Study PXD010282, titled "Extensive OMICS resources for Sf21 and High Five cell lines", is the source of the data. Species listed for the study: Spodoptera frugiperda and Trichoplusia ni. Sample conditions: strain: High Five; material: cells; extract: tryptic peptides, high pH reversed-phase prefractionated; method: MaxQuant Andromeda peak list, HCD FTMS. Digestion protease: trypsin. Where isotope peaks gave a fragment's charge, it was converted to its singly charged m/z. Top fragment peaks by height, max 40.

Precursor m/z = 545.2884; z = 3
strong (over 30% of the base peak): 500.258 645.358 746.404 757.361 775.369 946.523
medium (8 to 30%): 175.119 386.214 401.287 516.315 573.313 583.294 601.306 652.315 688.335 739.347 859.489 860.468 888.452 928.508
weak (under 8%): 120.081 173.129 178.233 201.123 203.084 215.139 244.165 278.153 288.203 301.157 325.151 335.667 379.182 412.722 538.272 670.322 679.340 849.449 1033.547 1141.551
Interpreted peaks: internal SL-CO at 173.129, y1 at 175.119, internal SL at 201.123, internal LT at 215.139, y2 at 288.203, b6^2 at 301.157, b7-H2O^2 at 335.667, b8-H2O^2 at 379.182, b4 at 386.214, y3 at 401.287, b5 at 500.258, y4 at 516.315, a6 at 573.313, b6-H2O at 583.294, b6 at 601.306, y5 at 645.358, b7-H2O at 670.322, b7 at 688.335, y6 at 746.404, b8-H2O at 757.361, b8 at 775.369, y7 at 859.489, b9 at 888.452, y8-H2O at 928.508, y8 at 946.523, y9 at 1033.547
Call: RASANTSSLTEDLIR [almost certain]
Mods: none
Theoretical neutral mass: 1632.8431 Da
Error: +0.2 ppm
Cleavages seen: 11 of 14
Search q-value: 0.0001
Measured neutral mass: 1632.843 Da
Order taken from the database: R1-A4